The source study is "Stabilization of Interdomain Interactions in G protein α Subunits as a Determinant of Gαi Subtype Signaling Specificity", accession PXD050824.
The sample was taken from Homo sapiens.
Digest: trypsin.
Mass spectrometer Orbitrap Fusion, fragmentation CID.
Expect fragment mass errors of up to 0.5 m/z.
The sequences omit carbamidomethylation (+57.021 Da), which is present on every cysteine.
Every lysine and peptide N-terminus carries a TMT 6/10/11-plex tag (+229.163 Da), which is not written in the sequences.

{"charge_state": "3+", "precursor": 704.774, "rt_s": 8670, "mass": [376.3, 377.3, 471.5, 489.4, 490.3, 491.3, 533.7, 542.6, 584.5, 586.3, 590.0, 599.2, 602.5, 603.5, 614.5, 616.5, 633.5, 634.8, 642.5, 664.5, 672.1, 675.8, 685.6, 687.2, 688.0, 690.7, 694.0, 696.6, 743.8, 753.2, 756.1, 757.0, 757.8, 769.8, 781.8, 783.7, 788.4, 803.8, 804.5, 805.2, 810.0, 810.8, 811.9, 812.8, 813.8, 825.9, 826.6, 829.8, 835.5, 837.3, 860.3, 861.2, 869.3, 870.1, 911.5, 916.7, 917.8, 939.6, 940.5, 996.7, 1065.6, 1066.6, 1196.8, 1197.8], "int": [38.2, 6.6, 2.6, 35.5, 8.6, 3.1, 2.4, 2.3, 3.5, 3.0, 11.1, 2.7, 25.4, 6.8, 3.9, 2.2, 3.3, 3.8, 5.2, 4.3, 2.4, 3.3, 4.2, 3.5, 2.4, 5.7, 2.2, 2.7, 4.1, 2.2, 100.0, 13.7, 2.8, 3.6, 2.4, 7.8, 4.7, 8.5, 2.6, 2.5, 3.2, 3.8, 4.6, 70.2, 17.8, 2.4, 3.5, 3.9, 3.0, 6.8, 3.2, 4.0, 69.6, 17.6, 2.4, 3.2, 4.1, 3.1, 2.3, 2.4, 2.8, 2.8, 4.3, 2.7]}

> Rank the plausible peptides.
LLGTPDIGSISNLLIK (prob. 0.99)

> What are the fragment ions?
b13++	756.1
b14++	812.8
b15++	869.3
y1+	376.3
y2+	489.4
y3+	602.5
b10-H2O++	590.0
y2+ M+1	490.3
b14-H2O++	803.8
y3+ M+1	603.5
y1+ M+1	377.3
b10+	1196.8
b4+	614.5
b6+	826.6
y6+	916.7
b7+	939.6
b10+ M+1	1197.8
b8+	996.7
b7+ M+1	940.5